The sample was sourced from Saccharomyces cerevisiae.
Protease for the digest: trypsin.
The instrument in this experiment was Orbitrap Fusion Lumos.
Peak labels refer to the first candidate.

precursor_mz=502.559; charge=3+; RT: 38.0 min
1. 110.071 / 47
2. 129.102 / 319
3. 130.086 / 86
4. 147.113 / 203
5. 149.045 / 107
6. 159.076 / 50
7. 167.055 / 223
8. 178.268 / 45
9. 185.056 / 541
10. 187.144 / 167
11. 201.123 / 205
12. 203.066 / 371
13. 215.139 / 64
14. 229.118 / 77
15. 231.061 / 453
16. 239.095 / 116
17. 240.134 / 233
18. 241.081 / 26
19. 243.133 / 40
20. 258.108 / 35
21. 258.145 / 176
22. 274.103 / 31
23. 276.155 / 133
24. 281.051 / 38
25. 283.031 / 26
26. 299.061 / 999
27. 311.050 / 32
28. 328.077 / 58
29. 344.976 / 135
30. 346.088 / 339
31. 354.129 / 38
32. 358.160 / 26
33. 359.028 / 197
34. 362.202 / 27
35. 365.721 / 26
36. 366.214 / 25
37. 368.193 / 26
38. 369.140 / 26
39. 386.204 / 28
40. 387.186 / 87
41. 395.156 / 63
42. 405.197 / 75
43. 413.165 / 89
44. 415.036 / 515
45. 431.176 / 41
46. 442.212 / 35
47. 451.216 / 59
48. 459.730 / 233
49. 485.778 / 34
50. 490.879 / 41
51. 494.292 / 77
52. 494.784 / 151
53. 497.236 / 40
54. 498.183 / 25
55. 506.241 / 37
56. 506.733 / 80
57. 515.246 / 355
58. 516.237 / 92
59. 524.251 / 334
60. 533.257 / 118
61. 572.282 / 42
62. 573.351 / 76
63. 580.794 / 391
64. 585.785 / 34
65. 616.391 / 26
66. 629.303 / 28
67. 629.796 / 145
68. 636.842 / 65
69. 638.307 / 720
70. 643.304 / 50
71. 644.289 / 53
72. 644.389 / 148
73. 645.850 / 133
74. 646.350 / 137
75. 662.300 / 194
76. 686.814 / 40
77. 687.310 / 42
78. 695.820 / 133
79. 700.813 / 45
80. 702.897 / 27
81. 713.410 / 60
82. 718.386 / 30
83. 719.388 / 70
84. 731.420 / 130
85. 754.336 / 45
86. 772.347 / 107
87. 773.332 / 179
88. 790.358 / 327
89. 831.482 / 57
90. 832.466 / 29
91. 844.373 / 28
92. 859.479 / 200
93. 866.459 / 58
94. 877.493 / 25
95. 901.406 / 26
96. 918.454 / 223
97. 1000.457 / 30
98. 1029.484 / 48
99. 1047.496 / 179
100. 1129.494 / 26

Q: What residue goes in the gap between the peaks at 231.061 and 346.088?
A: A gap of 115.027 fits aspartate (D), residue mass 115.027.

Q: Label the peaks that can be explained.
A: 638.307: y10^2, 231.061: b2, 580.794: y9^2, 203.066: a2, 515.246: y4-H2O, 346.088: b3, 524.251: y8^2, 790.358: y6, 129.102: y1-H2O, 459.730: y7^2, 918.454: y7, 201.123: DI-CO internal, 147.113: y1, 662.300: y5, 1047.496: y8, 773.332: y6-NH3, 258.145: y2-H2O, 629.796: y10-NH3^2, 695.820: y11^2, 276.155: y2, 533.257: y4, 772.347: y6-H2O, 387.186: y3-H2O, 130.086: y1-NH3, 229.118: DI internal, 405.197: y3, 215.139: IE-CO internal, 451.216: y7-NH3^2, 328.077: b3-H2O, 644.289: y5-H2O, 1029.484: y8-H2O, 572.282: y9-NH3^2, 687.310: y11-NH3^2, 243.133: IE internal, 686.814: y11-H2O^2, 258.108: QE internal, 629.303: y10-H2O^2, 844.373: b7, 386.204: EKQ internal, 368.193: EKQ-H2O internal, 358.160: DIE internal

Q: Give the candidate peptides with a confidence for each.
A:
#1 DDDIEKQEQEEK (0.99)

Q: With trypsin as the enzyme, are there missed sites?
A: 1 skipped, after K6.

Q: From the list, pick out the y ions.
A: y1, y2, y3, y4, y5, y6, y7, y8, y9, y10 and y11.